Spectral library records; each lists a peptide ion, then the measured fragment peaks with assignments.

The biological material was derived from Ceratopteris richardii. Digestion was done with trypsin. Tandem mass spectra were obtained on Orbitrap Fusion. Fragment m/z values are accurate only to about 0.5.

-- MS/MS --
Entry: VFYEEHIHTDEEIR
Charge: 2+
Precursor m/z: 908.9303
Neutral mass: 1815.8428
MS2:
546.22  40 (y4)
575.27  11 (y9(2+))
704.72  15
762.29  35 (y6)
763.38  15 (y6+i)
777.33  22 (a6)
786.53  36
805.25  34 (b6)
806.43  24
840.46  14
849.03  30
859.86  23 (y13(2+))
863.45  10
869.75  12
881.34  26 (y7-H2O)
889.68  15
891.46  63
892.38  10
899.41  100 (y7)
900.39  81
918.46  22 (b7)
919.55  16 (b7+i)
1012.55  42 (y8)
1013.53  19 (y8+i)
1055.60  28 (b8)
1056.57  20 (b8+i)
1139.45  13
1140.92  11
1149.56  13 (y9)
1150.60  38
1157.73  10
1271.53  28 (b10)
1272.53  28 (b10+i)
1278.69  12 (y10)
1279.55  10 (y10+i)
1408.85  12
1410.02  12
1529.72  10 (b12)
1530.80  18
1643.78  17
Match probability: 99%

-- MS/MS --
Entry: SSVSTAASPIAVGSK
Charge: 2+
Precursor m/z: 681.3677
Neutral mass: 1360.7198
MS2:
291.13  12 (y3)
361.38  14
390.32  15 (y4)
427.58  8
444.25  9 (b5-H2O or y5-NH3)
451.14  9
479.20  17
497.22  16
515.19  20 (b6-H2O)
533.26  20 (b6)
544.86  12 (y12(2+))
568.28  24
586.03  21
594.38  21 (y13(2+))
604.25  20 (b7)
654.57  23
655.41  29
663.16  71
663.82  80
664.60  11
666.43  9
671.48  51 (y7)
672.25  49
673.10  9
758.45  100 (y8)
759.52  27 (y8+i)
765.31  66
765.92  12
829.49  91 (y9)
830.46  33 (y9+i)
865.59  11
879.17  9
900.50  51 (y10)
901.46  17
972.71  9
1001.68  22 (y11)
1053.55  18 (b12-H2O)
1071.65  22 (b12)
1072.52  17 (b12+i)
1089.54  9
Match probability: 99%

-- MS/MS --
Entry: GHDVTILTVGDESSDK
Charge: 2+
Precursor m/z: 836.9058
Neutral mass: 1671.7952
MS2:
310.20  11 (b3)
510.16  12 (b5)
565.29  11 (y5)
605.29  16 (b6-H2O)
623.41  19 (b6)
729.11  10
736.34  42 (b7)
737.28  46 (y7)
738.28  18 (y7+i)
769.28  10
772.18  18
775.90  13
777.00  10
805.12  24
810.62  15
818.45  21 (y8-H2O)
819.58  100
820.35  13
821.47  13
825.49  13
828.04  24 (p-H2O(2+))
918.54  18 (b9-H2O)
936.41  13 (b9)
937.45  55 (y9)
938.45  23 (y9+i)
953.13  10
962.73  11
993.50  16 (b10)
1050.52  32 (y10)
1051.44  32
1106.44  11
1163.61  25 (y11)
1164.57  22 (y11+i)
1179.52  12
1264.67  28 (y12)
1265.78  37
1266.81  11
1364.80  10
1478.77  14 (y14)
1479.60  10 (y14+i)
Match probability: 99%

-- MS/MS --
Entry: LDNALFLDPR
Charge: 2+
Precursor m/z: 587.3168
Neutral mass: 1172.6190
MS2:
272.17  72 (y2)
352.02  10
387.28  17 (y3)
414.27  16 (b4)
473.28  9 (y8(2+))
500.34  25 (y4)
509.57  23
510.26  14 (b5-NH3)
527.32  28 (b5)
542.69  27
559.59  13
560.22  13
566.52  32
569.05  54
569.91  12
571.18  31
571.88  15
575.27  17
578.04  100 (p-H2O(2+))
578.84  24
647.33  49 (y5)
648.38  20 (y5+i)
657.06  16
674.26  19 (b6)
690.56  26
693.65  11
699.89  8
736.82  15
757.15  15
760.49  24 (y6)
761.45  10 (y6+i)
763.78  16
764.51  29
770.37  17 (b7-NH3)
787.43  17 (b7)
813.48  10 (y7-H2O)
885.46  9 (b8-NH3)
902.44  61 (b8)
903.51  28 (b8+i)
945.59  10 (y8)
Match probability: 99%